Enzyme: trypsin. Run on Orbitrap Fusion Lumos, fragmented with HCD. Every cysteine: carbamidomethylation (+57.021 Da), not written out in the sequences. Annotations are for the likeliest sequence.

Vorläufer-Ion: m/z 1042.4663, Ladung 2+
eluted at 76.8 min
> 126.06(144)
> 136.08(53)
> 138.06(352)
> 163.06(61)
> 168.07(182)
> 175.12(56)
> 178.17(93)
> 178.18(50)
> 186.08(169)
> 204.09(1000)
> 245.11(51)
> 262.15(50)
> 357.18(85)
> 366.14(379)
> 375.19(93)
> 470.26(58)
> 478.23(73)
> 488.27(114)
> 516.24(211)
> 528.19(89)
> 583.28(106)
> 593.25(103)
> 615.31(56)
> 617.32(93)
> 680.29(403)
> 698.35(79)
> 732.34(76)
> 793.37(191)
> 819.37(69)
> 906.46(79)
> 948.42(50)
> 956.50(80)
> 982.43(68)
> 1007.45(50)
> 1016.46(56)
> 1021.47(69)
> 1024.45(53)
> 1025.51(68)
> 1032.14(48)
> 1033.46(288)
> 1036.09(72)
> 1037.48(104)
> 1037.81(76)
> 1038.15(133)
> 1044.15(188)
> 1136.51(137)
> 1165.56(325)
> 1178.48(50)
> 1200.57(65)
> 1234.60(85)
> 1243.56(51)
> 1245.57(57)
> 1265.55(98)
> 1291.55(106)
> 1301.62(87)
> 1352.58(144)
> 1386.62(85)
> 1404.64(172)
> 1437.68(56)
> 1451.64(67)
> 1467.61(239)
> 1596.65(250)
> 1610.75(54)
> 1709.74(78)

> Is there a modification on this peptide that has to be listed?
No reportable modification.

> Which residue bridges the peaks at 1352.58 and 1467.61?
Peak-to-peak difference 115.03; matches aspartate (D), residue mass 115.03.

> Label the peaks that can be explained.
ion	m/z
y1	175.12
y2	262.15
y4	478.23
y5	593.25
y6	680.29
y7	793.37
y8	906.46
y9	1021.47
y10	1136.51
y11	1265.55
y12	1352.58
y13	1467.61
y14	1596.65
y15	1709.74
b4	375.19
b5	488.27
b6	617.32
b7	732.34
b8	819.37
b9	948.42
b11	1178.48
b12	1291.55
b13	1404.64
b4-H2O	357.18
b5-H2O	470.26
b13-H2O	1386.62
p-H2O^2+	1033.46

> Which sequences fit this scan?
SSSLLEDSEDDLLSDSESR (99%)

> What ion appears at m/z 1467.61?
That's y13 at m/z 1467.61, in other words the last 13 residues (DSEDDLLSDSESR), charge 1+.

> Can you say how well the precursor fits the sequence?
m/z (calc) = 1042.4611; error = +5.0 ppm.

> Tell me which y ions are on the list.
y1, y2, y4, y5, y6, y7, y8, y9, y10, y11, y12, y13, y14 and y15.

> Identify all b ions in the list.
b4, b5, b6, b7, b8, b9, b11, b12 and b13.